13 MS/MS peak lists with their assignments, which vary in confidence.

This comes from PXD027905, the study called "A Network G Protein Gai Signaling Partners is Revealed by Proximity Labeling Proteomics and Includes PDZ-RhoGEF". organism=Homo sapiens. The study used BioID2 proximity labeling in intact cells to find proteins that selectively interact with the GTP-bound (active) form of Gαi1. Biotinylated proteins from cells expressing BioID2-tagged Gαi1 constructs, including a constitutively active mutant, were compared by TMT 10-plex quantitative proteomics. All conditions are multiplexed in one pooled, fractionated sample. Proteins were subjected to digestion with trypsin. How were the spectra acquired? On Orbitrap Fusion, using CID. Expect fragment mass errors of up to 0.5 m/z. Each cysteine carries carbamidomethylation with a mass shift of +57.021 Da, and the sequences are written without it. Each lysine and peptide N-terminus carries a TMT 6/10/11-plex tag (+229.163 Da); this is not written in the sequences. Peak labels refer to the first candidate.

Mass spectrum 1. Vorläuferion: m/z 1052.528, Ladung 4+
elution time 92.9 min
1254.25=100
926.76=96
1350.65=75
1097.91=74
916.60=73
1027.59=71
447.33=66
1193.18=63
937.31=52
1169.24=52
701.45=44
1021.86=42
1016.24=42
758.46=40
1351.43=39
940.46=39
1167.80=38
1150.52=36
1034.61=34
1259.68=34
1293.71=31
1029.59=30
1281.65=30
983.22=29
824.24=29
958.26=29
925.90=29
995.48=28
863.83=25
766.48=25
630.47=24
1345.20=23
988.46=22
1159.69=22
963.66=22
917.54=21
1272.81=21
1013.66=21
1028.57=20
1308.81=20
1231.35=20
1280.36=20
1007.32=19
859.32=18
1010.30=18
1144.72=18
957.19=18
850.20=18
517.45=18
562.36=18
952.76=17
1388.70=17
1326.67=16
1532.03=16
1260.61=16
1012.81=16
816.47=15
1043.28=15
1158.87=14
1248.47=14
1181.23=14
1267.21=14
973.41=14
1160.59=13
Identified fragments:
- y2, 447.33
- y3, 562.36
- y6, 916.60
- y8, 1160.59
- y10^2, 824.24
- y16^3, 859.32
- y18^3, 940.46
- y19^3, 983.22
- y20^2, 1532.03
- y20^3, 1021.86
- y24^3, 1150.52
- y25^3, 1169.24
- y26^3, 1193.18
- b3, 517.45
- b4, 630.47
- b5, 701.45
- b6, 758.46
- b9, 1029.59
- b11, 1259.68
- b12, 1388.70
- b18^2, 1167.80
- b21^3, 973.41
- b22^3, 1016.24
- b24^3, 1097.91
- b28^3, 1254.25
- y7-18, 1027.59
- y15^3 or b14^2, 816.47
- y6 iso1, 917.54
- b11 iso1, 1260.61
Putative peptide: VSTLAGPSSDDENEEESKPEKEDEPQEDAK picked at isotope +1 [99%]
Chemical formula: C165[13C]16H289N39[15N]4O70
Cleavages seen: 16 of 29
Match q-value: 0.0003
Source protein: E3 ubiquitin-protein ligase HECTD1 (HECTD1, Q9ULT8)

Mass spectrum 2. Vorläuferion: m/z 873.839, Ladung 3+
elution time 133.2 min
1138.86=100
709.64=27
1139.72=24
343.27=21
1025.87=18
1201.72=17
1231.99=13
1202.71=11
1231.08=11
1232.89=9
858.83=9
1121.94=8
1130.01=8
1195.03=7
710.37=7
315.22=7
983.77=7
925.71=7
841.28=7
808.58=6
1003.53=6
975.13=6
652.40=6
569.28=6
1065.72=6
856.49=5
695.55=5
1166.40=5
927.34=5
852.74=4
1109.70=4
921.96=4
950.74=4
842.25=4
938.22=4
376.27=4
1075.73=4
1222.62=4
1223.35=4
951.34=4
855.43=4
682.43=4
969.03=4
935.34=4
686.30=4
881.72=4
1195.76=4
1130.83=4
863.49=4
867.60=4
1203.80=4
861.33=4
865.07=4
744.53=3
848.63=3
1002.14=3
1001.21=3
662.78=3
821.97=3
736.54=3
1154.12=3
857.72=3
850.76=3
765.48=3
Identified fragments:
- y7, 744.53
- y12, 1201.72
- y14^2, 808.58
- y16^2, 925.71
- y17^2, 969.03
- y18^2, 1025.87
- y20^2, 1138.86
- b1, 343.27
- b3, 569.28
- b4, 682.43
- b6, 856.49
- b7, 1003.53
- b9^2, 709.64
- b14^2, 938.22
- b15^2, 1002.14
- b18^2, 1109.70
- a1, 315.22
- y12 iso1, 1202.71
Putative peptide: LPELSSFGKPSSSVQGTGLIR picked at isotope +1 [99%]
Chemical formula: C111[13C]8H198N28[15N]2O35
Cleavages seen: 10 of 20
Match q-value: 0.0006
Source protein: Rho GTPase-activating protein 12 (ARHGAP12, Q8IWW6)

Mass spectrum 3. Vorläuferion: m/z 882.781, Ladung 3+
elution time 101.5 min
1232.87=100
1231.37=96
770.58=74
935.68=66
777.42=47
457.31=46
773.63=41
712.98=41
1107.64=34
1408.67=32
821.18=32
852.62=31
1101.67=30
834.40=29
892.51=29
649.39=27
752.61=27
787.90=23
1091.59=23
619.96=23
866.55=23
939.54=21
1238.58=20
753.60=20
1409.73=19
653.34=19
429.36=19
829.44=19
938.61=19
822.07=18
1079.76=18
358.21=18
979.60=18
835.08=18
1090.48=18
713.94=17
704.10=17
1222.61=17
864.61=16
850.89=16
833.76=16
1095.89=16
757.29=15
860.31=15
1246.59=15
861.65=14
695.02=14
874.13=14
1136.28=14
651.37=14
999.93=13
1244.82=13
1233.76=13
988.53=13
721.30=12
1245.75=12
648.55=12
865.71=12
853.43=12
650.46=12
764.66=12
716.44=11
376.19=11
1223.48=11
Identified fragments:
- y1, 376.19
- y3, 649.39
- y4, 777.42
- y5, 892.51
- y6, 979.60
- y7, 1107.64
- y8, 1222.61
- y10, 1408.67
- y11^2, 773.63
- b2, 358.21
- b3, 457.31
- b5, 653.34
- b6, 752.61
- b8, 938.61
- b9, 1101.67
- b10^2, 619.96
- b11^2, 648.55
- b12^2, 712.98
- b13^2, 770.58
- b14^2, 834.40
- b16^2, 935.68
- b18^2, 1079.76
- a3, 429.36
- b19^2 or y18-18^2, 1136.28
- y3 iso1, 650.46
- y8 iso1, 1223.48
- y10 iso1, 1409.73
Putative peptide: AGVPVVEGYHGEDQSDQCLK [99%]
Chemical formula: C108[13C]8H182N28[15N]2O38S
Cleavages seen: 16 of 19
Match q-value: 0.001
Source protein: Methylcrotonoyl-CoA carboxylase subunit alpha, mitochondrial (MCCC1, Q96RQ3)

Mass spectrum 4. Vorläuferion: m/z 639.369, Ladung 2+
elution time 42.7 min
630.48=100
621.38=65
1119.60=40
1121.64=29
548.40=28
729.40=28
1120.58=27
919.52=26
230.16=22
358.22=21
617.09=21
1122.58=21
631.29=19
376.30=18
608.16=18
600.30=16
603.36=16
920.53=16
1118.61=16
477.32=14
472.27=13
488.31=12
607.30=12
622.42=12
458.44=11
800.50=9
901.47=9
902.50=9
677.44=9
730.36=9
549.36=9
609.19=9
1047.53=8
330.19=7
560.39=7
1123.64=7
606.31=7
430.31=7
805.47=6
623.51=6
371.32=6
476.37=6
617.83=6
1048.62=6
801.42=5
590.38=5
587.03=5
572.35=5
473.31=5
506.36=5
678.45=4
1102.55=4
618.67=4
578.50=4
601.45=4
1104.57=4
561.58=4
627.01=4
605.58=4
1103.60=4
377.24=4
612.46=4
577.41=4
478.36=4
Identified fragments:
- y1, 376.30
- y2, 477.32
- y3, 548.40
- y4, 677.44
- y5, 805.47
- y6, 919.52
- b1, 358.22
- b2, 472.27
- b3, 600.30
- b4, 729.40
- b5, 800.50
- b6, 901.47
- a1, 330.19
- a3, 572.35
- y1 iso1, 377.24
- b2 iso1, 473.31
- y2 iso1, 478.36
- y3 iso1, 549.36
- b3 iso1, 601.45
- y4 iso1, 678.45
- b4 iso1, 730.36
- b5 iso1, 801.42
- y6 iso1, 920.53
Putative peptide: QNQEATK picked at isotope +1 [99%]
Chemical formula: C48[13C]8H95N13[15N]2O18
Cleavages seen: 6 of 6
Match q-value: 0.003
Source protein: Thyroid receptor-interacting protein 11 (TRIP11, Q15643)

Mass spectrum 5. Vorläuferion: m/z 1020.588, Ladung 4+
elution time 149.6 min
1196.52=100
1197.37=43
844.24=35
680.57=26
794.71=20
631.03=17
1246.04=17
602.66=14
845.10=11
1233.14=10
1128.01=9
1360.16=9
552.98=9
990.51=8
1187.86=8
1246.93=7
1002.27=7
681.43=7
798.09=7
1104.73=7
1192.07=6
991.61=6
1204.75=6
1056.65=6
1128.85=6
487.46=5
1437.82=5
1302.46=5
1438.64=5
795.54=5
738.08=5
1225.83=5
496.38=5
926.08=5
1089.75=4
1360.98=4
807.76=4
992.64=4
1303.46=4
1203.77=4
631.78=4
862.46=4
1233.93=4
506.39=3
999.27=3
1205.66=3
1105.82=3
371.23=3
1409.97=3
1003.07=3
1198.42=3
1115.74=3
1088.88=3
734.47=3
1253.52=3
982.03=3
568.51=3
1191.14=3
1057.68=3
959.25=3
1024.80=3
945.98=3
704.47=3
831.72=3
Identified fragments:
- y4, 506.39
- y6, 734.47
- y7, 862.46
- y8, 990.51
- y10, 1204.75
- y19^2, 1196.52
- y20^2, 1246.04
- y23^2, 1409.97
- b4, 704.47
- b8, 1104.73
- b9, 1203.77
- b10^2, 631.03
- b11^2, 680.57
- b13^2, 794.71
- b14^2, 844.24
- b17^2, 1128.01
- b19^2, 1233.14
- b9^2 or y10^2, 602.66
- y19-18^2 or y10-17, 1187.86
- y22^2 or b11, 1360.16
- b8 iso1, 1105.82
- y10 iso1, 1205.66
Putative peptide: FMPVSSLIVGVDLVPIKPLPN[Deamidated]VVTLQQDITTER picked at isotope +1 [90%]
Chemical formula: C181[13C]8H315N41[15N]2O53S
Cleavages seen: 14 of 32
Source protein: pre-rRNA 2'-O-ribose RNA methyltransferase FTSJ3 (FTSJ3, Q8IY81)

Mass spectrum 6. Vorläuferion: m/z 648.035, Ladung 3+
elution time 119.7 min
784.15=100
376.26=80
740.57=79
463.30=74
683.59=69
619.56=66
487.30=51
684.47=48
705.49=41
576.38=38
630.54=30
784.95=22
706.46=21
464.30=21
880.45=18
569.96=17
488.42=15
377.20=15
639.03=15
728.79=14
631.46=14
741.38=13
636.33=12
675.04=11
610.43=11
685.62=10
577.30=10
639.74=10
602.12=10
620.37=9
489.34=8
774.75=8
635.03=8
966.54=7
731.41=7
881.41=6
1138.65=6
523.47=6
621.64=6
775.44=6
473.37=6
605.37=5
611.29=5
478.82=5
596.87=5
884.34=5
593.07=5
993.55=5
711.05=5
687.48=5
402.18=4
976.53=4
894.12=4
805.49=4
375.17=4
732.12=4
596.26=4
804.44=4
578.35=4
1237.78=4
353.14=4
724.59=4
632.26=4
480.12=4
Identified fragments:
- y1, 376.26
- y2, 463.30
- y3, 576.38
- y4, 705.49
- y7, 976.53
- y9^2, 602.12
- y10^2, 630.54
- y12^2, 728.79
- b3, 487.30
- b8, 966.54
- b10, 1138.65
- b10^2, 569.96
- b11, 1237.78
- b11^2, 619.56
- b13^2, 740.57
- b14^2, 784.15
- y4-18, 687.48
- b11-18^2, 610.43
- b12-18^2, 675.04
- b13-18^2, 731.41
- b12^2 or b5, 683.59
- y1 iso1, 377.20
- y2 iso1, 464.30
- b3 iso1, 488.42
- y3 iso1, 577.30
- y4 iso1, 706.46
Putative peptide: SGLPVGPEN[Deamidated]GVELSK [90%]
Chemical formula: C80[13C]8H146N18[15N]2O28
Cleavages seen: 9 of 14
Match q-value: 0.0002
Source protein: Signal recognition particle receptor subunit alpha (SRPRA, P08240)

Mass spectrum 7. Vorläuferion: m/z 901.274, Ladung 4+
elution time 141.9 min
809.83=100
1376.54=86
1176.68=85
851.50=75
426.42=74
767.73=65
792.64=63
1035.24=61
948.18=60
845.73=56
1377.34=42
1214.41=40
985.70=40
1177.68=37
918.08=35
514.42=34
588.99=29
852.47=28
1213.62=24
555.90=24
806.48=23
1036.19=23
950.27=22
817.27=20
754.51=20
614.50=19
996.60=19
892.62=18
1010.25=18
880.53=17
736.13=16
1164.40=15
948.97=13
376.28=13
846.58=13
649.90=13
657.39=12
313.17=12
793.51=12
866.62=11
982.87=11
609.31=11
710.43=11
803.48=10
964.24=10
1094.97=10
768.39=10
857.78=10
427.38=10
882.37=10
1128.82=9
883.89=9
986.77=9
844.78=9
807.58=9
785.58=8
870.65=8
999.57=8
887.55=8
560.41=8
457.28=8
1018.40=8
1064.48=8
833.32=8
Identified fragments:
- y1, 376.28
- y3, 560.41
- y4, 657.39
- y5, 754.51
- y6, 851.50
- y6^2, 426.42
- y9, 1176.68
- y9^2, 588.99
- y10^2, 767.73
- y11^2, 817.27
- y12^2, 845.73
- y15^2, 1010.25
- b6, 785.58
- b8, 999.57
- b9, 1128.82
- b18^2, 985.70
- b19^2, 1035.24
- b20^2, 1213.62
- b23^2, 1376.54
- y6-18, 833.32
- b6-17, 768.39
- b7-18, 880.53
- b17-18^2, 948.18
- a3, 514.42
- b14^2 or y19^3, 792.64
- y6 iso1, 852.47
- y9 iso1, 1177.68
Putative peptide: LQAAATLTEVAN[Deamidated]GIESLGVKPDLPPPPSK [95%]
Chemical formula: C154[13C]12H276N35[15N]3O49
Cleavages seen: 13 of 28
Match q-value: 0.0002
Source protein: Host cell factor 1 (HCFC1, P51610)

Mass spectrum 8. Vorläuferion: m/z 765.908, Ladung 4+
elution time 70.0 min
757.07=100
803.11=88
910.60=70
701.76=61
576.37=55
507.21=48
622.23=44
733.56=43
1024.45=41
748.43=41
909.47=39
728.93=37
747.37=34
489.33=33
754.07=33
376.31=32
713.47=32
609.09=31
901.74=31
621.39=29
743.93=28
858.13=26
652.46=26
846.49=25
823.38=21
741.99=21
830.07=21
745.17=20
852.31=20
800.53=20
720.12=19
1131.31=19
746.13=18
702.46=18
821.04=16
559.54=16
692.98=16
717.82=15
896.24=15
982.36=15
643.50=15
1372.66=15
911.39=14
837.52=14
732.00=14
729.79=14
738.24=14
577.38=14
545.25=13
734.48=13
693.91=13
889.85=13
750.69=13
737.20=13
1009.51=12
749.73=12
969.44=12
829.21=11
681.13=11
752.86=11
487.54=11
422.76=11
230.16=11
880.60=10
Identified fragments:
- y1, 376.31
- y2, 489.33
- y3, 576.37
- y4, 713.47
- y5, 800.53
- y9^2, 621.39
- y11^2, 728.93
- y13^2, 830.07
- b4^2, 422.76
- b5^2, 487.54
- b7^2, 559.54
- b8^2, 609.09
- b9^2, 652.46
- b10^2, 701.76
- b12^2, 803.11
- b13^2, 846.49
- b14^2, 910.60
- b16^2, 1009.51
- b18^2, 1131.31
- y13-18^2, 821.04
- b13-18^2, 837.52
- b14-18^2 or y21^3, 901.74
- y3 iso1, 577.38
Putative peptide: AGKEESGVSVSN[Deamidated]SQPTNESHSIK [95%]
Chemical formula: C120[13C]12H217N32[15N]3O47
Cleavages seen: 15 of 22
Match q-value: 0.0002
Source protein: Equilibrative nucleoside transporter 1 (SLC29A1, Q99808)

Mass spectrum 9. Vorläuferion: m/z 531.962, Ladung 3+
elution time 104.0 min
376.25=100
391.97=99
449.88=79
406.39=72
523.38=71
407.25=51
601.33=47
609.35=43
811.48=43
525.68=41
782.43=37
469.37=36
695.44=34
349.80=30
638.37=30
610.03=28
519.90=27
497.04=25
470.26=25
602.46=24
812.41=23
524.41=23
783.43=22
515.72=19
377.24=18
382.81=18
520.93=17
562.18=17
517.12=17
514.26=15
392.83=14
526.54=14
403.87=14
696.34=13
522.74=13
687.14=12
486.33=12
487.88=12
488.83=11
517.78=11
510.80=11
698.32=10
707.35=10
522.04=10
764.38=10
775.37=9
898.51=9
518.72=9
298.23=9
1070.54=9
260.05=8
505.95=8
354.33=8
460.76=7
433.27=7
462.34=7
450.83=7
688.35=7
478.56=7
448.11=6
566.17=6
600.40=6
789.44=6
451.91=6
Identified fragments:
- y1, 376.25
- y2, 523.38
- y3, 638.37
- y4, 695.44
- y5, 782.43
- y5^2, 391.97
- y7^2, 497.04
- b3, 486.33
- b4, 601.33
- b5, 698.32
- b5^2, 349.80
- b6, 811.48
- b6^2, 406.39
- b7, 898.51
- b7^2, 449.88
- b8^2, 478.56
- b9, 1070.54
- b10^2, 609.35
- y5-18, 764.38
- b10-18^2, 600.40
- b8-18^2 or b3-17, 469.37
- parent-18^3, 525.68
- y1 iso1, 377.24
- y2 iso1, 524.41
- b4 iso1, 602.46
- y4 iso1, 696.34
- y5 iso1, 783.43
- b6 iso1, 812.41
Putative peptide: NAADPISGDFK picked at isotope +1 [99%]
Chemical formula: C65[13C]8H115N15[15N]2O22
Cleavages seen: 8 of 10
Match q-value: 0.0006
Source protein: Proliferation marker protein Ki-67 (MKI67, P46013)

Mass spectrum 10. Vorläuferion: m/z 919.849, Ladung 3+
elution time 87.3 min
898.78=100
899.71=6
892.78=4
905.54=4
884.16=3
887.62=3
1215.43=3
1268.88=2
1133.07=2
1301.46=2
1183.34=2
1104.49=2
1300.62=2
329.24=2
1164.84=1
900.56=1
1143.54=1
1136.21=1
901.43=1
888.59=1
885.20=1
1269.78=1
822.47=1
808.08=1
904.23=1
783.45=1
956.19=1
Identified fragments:
- y7, 887.62
- y22^2, 1215.43
- b1, 329.24
- b6, 783.45
- y7 iso1, 888.59
Putative peptide: VTGPQATTGTPLVTM[Oxidation]R[Methyl]PASQAGK [30%] or something else [70%]

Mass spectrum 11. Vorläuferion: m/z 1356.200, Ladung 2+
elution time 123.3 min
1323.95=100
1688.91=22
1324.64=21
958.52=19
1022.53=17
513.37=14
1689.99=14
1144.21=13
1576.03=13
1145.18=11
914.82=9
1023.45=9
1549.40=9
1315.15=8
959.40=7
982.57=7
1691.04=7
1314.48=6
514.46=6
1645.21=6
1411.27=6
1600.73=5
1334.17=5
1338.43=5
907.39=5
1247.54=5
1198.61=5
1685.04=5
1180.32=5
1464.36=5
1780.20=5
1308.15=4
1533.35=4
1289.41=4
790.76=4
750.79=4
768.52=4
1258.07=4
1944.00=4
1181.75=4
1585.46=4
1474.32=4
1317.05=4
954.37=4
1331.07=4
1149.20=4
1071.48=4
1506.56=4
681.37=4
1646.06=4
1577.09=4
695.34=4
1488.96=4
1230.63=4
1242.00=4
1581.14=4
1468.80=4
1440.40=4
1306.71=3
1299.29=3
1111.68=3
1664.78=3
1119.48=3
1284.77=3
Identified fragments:
- y6, 695.34
- y9, 1022.53
- y14, 1600.73
- b3, 513.37
- b5, 681.37
- b6, 768.52
- b8, 982.57
- b11, 1284.77
- b13, 1576.03
- b14, 1688.91
- y8-18, 907.39
- b3 iso1, 514.46
- y9 iso1, 1023.45
- b13 iso1, 1577.09
- b14 iso1, 1689.99
Putative peptide: VLAPASTLQSSYQIPTENSM[Oxidation]TAR picked at isotope +1 [90%]
Chemical formula: C113[13C]4H193N30[15N]O40S
Cleavages seen: 9 of 22
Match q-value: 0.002
Source protein: Desmoglein-2 (DSG2, Q14126)

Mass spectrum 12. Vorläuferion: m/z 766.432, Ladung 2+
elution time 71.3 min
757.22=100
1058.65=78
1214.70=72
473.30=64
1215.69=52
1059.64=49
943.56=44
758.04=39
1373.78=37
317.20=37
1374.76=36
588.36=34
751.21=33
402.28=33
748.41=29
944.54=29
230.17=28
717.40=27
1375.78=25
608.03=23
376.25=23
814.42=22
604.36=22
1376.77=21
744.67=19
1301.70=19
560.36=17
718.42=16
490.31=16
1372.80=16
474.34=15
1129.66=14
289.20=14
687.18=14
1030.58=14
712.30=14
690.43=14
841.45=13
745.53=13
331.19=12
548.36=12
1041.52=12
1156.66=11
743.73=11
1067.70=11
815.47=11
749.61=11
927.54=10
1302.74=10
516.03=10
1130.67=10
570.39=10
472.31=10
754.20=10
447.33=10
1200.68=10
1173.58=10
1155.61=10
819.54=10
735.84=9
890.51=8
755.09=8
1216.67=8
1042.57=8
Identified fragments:
- y1, 376.25
- y2, 490.31
- y3, 604.36
- y4, 717.40
- y6, 943.56
- y7, 1030.58
- y7^2, 516.03
- y9, 1214.70
- y9^2, 608.03
- b1, 317.20
- b4, 588.36
- b6, 814.42
- b7, 927.54
- b8, 1041.52
- b9, 1155.61
- b4-18, 570.39
- a1, 289.20
- a3, 473.30
- a4, 560.36
- y2-18 or y6^2, 472.31
- parent-18^2, 757.22
- y4 iso1, 718.42
- b6 iso1, 815.47
- y6 iso1, 944.54
- b8 iso1, 1042.57
- y9 iso1, 1215.69
Putative peptide: SPSSPELNNK picked at isotope +1 [99%]
Chemical formula: C60[13C]8H113N15[15N]2O22
Cleavages seen: 7 of 9
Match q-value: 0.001
Source protein: Serine/arginine repetitive matrix protein 2 (SRRM2, Q9UQ35)

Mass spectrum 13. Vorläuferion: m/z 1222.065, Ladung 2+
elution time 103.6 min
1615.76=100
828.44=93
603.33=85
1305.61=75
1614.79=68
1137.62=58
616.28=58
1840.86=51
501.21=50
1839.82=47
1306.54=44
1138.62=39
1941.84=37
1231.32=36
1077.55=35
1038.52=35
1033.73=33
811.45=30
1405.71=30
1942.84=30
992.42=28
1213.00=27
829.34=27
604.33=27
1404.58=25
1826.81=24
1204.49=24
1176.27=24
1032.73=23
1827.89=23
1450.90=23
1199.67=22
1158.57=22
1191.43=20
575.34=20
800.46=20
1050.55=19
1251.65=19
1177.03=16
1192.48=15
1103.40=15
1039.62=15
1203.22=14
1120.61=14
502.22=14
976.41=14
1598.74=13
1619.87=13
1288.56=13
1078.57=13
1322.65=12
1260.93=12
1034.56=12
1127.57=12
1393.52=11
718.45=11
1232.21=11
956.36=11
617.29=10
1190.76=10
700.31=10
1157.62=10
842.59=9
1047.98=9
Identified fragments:
- y3, 501.21
- y4, 616.28
- y7, 992.42
- y9, 1191.43
- y10, 1305.61
- y11, 1404.58
- y13, 1614.79
- y15, 1839.82
- b4, 603.33
- b5, 700.31
- b6, 828.44
- b8, 1038.52
- b9, 1137.62
- b10, 1251.65
- b11, 1322.65
- b12, 1450.90
- b15, 1826.81
- b16, 1941.84
- y8-17, 1103.40
- y10-17, 1288.56
- b6-17, 811.45
- b9-17, 1120.61
- a4, 575.34
- a6, 800.46
- y3 iso1, 502.22
- b4 iso1, 604.33
- y4 iso1, 617.29
- b6 iso1, 829.34
- b8 iso1, 1039.62
- b9 iso1, 1138.62
- y9 iso1, 1192.48
- y10 iso1, 1306.54
- b15 iso1, 1827.89
- y15 iso1, 1840.86
- b16 iso1, 1942.84
Putative peptide: DSGNPQPLVNAQCTDDYYR picked at isotope +1 [99%]
Chemical formula: C100[13C]4H157N28[15N]O37S
Cleavages seen: 10 of 18
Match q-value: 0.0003
Source protein: Transient receptor potential cation channel subfamily V member 2 (TRPV2, Q9Y5S1)